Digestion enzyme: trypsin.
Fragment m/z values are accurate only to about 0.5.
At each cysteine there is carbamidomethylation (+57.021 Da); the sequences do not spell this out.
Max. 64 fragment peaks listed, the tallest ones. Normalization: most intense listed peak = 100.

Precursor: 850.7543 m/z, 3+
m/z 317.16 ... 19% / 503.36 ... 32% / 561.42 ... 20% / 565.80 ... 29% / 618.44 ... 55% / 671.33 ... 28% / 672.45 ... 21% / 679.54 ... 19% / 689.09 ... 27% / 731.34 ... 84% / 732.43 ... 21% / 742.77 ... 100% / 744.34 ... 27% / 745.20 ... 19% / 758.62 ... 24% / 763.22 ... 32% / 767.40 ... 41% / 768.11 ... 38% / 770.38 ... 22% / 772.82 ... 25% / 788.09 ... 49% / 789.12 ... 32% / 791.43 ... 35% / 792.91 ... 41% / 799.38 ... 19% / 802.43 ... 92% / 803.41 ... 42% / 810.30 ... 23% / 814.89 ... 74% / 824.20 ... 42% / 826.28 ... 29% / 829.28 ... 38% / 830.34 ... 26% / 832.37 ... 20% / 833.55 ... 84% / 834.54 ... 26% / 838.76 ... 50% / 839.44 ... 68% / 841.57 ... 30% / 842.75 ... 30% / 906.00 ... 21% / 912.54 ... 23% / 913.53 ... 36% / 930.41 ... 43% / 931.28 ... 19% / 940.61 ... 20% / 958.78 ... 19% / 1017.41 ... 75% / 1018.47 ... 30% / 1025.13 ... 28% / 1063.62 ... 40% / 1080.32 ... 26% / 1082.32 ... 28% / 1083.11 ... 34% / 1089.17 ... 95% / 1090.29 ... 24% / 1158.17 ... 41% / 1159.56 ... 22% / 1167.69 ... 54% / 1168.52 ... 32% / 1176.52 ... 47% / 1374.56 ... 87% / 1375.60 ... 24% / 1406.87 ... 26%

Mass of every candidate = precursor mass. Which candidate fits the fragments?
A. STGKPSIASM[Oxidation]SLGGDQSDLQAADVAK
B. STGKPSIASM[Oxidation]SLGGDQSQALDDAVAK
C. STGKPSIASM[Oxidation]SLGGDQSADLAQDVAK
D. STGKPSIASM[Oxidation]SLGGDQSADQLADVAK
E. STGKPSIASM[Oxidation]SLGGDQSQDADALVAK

The answer is B, STGKPSIASM[Oxidation]SLGGDQSQALDDAVAK. Counting the matched b and y ions gives 15 for A, 19 for B, 14 for C, 15 for D and 16 for E.

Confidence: 0.99
Interpreted peaks: 317.16 [y3], 503.36 [y5], 618.44 [y6], 731.34 [y7], 802.43 [y8], 930.41 [y9], 1017.41 [y10], 1374.56 [y14], 744.34 [y15^2], 788.09 [y16^2], 940.61 [y19^2], 1089.17 [y22^2], 671.33 [b7], 829.28 [b9], 1063.62 [b11], 1176.52 [b12], 767.40 [b16^2], 1082.32 [b22^2], 912.54 [y9-H2O], 1159.56 [b12-NH3], 732.43 [y7 13C], 803.41 [y8 13C], 830.34 [b9 13C], 931.28 [y9 13C], 1018.47 [y10 13C], 1375.60 [y14 13C]